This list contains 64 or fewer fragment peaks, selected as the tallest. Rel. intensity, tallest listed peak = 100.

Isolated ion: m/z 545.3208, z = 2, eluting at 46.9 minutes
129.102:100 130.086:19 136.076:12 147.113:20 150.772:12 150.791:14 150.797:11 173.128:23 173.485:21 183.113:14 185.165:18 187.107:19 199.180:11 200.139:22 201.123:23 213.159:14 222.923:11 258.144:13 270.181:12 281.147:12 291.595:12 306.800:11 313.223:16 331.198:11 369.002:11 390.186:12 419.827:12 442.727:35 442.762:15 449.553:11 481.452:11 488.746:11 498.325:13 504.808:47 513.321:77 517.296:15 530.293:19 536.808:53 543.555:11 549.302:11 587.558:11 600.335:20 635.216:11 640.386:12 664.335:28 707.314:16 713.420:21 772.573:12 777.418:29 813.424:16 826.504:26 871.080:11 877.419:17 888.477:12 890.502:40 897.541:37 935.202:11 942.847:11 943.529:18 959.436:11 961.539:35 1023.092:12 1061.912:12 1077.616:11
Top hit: KALIM(ox)AGLEK
Chance of being right: 0.99
Share of listed intensity explained: 48%
Protein match: 3-oxoacyl-[acyl-carrier-protein] synthase (CHLRE_11g467723v5, A0A2K3D7U3)
Residues: 117-126
Protein's organism: Chlamydomonas reinhardtii
Observed mass: 1088.627 Da
Annotation:
ion	m/z
y1-H2O	129.102
y1-NH3	130.086
y1	147.113
b2-NH3	183.113
b2	200.139
y2-H2O	258.144
b3	313.223
p-CH4SO²⁺	513.321
y5	517.296
p-NH3²⁺	536.808
y6-CH4SO	600.335
y6	664.335
y7-CH4SO	713.420
y7	777.418
y8-CH4SO	826.504
y8	890.502
y9-CH4SO	897.541
b9	943.529
y9	961.539

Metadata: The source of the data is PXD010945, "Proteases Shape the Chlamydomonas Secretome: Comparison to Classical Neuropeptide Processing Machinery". The sample comes from Chlamydomonas reinhardtii. The proteins underwent trypsin digestion. Measured on Orbitrap Fusion.